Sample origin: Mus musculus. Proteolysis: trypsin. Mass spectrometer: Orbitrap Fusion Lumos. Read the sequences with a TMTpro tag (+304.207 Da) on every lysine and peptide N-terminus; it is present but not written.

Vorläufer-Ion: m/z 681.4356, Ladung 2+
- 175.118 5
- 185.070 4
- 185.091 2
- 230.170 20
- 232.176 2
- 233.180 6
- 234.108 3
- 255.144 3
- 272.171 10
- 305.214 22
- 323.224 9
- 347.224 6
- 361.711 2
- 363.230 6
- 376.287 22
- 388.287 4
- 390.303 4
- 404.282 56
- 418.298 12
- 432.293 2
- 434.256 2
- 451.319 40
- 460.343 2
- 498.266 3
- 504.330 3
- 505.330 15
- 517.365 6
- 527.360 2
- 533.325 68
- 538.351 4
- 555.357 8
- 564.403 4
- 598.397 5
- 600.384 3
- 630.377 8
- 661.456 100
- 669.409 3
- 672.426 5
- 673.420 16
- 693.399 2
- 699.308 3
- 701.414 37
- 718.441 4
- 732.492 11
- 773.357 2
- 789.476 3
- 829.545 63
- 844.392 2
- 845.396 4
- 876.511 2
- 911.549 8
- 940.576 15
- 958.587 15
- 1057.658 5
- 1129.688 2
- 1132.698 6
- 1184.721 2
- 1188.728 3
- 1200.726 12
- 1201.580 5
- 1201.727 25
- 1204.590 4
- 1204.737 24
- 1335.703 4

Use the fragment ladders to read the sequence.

Precursor: m/z 681.4356; charge: 2+; neutral mass: 1360.857 Da.

The y ladder begins at 19.018 (water plus a proton) and is read from the C-terminus:
y1 451.319: +432.301 = K(+304.21)
y2 564.403: +113.084 = L/I
y3 661.456: +97.053 = P
y4 732.492: +71.036 = A
y5 829.545: +97.053 = P
y6 958.587: +129.042 = E
Difference between MH+ and the last y ion: 403.28 = V with the terminal +304.21

b series (read from the N-terminus; start 1.007, a proton):
b1 404.282: +403.275 = V with the terminal +304.21
b2 533.325: +129.043 = E
b3 630.377: +97.052 = P
b4 701.414: +71.037 = A
b6 911.549: +210.135 = a gap (could be L/I + P, in either order)
Interval from the last b ion to the full peptide (MH+ less H2O): 432.30 = K(+304.21)

The peptide comes out as VEPAPLK, calculated mass 1360.858 Da. Note that the steps do not separate L from I.

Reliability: high, 98%
Fragment matches: 305.21 = cleaved tag, 376.29 = a_1, 404.28 = b_1, 451.32 = y_1, 505.33 = a_2, 533.33 = b_2, 564.40 = y_2, 630.38 = b_3, 661.46 = y_3, 672.43 = prec-18^2, 673.42 = a_4, 701.41 = b_4, 732.49 = y_4, 829.55 = y_5, 911.55 = b_6, 940.58 = y_6-18, 958.59 = y_6